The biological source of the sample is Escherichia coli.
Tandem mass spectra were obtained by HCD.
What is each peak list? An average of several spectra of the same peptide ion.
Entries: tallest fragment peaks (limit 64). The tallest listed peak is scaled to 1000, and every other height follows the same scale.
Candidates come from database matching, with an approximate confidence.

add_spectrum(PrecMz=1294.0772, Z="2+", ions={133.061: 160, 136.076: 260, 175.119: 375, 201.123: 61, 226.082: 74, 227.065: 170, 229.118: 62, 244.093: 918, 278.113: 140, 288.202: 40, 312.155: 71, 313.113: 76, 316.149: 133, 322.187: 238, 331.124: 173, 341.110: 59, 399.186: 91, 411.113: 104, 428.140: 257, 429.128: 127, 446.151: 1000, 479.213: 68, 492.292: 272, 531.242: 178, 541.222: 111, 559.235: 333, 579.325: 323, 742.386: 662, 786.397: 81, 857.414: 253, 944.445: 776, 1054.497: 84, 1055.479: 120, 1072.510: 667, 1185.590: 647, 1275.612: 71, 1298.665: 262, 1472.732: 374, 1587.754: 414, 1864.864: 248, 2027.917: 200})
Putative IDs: {"DQSDIYN[Deamidated]YDSSLLQSDYSGLFR": 0.99}
PTMs: deamidation on N7; Calculated mass: 2586.1398 Da; Share of listed intensity explained: 88%; Protein: LPS-assembly protein LptD (lptD, P31554); Species: Escherichia coli; Residues the ladder does not order: D1-Q2, Y6-Y8, G19-L20
Labelled peaks: 136.08 -> immonium Y, 175.12 -> y1, 201.12 -> internal-SL, 226.08 -> b2-H2O, 227.07 -> b2-NH3, 229.12 -> internal-DI, 244.09 -> b2, 313.11 -> b3-H2O, 316.15 -> internal-SDI, 322.19 -> y2, 331.12 -> b3, 428.14 -> b4-H2O, 429.13 -> b4-NH3, 446.15 -> b4, 479.21 -> internal-SDIY, 492.29 -> y4, 531.24 -> a5, 541.22 -> b5-H2O, 559.24 -> b5, 579.33 -> y5, 742.39 -> y6, 857.41 -> y7, 944.45 -> y8, 1054.50 -> y9-H2O, 1055.48 -> y9-NH3, 1072.51 -> y9, 1185.59 -> y10, 1298.67 -> y11, 1472.73 -> y13, 1587.75 -> y14